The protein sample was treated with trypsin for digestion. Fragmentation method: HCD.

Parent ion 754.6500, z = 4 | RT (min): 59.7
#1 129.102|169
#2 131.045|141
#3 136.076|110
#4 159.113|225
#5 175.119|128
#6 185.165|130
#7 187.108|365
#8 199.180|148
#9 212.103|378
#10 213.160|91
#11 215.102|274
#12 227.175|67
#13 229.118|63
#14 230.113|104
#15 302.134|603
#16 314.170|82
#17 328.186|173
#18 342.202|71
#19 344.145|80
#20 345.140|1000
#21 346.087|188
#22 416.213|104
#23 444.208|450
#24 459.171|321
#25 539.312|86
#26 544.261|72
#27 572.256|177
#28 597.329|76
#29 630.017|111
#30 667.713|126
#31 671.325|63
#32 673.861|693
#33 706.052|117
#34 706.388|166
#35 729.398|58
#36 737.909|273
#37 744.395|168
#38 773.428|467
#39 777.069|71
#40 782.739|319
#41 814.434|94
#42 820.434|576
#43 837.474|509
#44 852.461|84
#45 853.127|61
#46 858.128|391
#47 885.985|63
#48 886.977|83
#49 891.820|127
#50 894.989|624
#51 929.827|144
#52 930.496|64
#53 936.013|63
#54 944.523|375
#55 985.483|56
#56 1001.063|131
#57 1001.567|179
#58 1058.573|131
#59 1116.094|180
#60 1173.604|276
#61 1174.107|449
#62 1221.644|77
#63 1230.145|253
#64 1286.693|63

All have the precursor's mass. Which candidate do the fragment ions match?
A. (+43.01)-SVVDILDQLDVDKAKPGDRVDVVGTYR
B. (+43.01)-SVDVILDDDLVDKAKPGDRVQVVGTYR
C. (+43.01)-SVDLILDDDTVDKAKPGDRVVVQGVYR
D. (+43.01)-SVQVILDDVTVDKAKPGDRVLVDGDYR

Result: B, (+43.01)-SVDVILDDDLVDKAKPGDRVQVVGTYR. Matched b and y ions stand at 12 for A, 25 for B, 4 for C and 3 for D.

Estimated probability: 99%
Ions assigned:
131.045,b1
136.076,imm(Y)
175.119,y1
185.165,VI-CO internal
187.108,VD-CO internal
199.180,IL-CO internal
212.103,b2-H2O
213.160,VI internal
215.102,VD internal
227.175,IL internal
229.118,LD internal
230.113,b2
314.170,VDV internal
328.186,DVI internal
342.202,ILD internal
344.145,LDD internal
345.140,b3
346.087,DDD internal
416.213,a4
444.208,b4
459.171,LDDD internal
539.312,y9++
630.017,y17+++
667.713,y18+++
673.861,y12++
706.052,y19+++
706.388,y19+++ isotope
729.398,y13-NH3++
737.909,y13++
744.395,y20+++
773.428,y14++
782.739,y21+++
820.434,y22+++
837.474,y15++
858.128,y23+++
885.985,y16-H2O++
894.989,y16++
936.013,y17-NH3++
944.523,y17++
1001.063,y18++
1001.567,y18++ isotope
1058.573,y19++
1116.094,y20++
1173.604,y21++
1174.107,y21++ isotope
1230.145,y22++
1286.693,y23++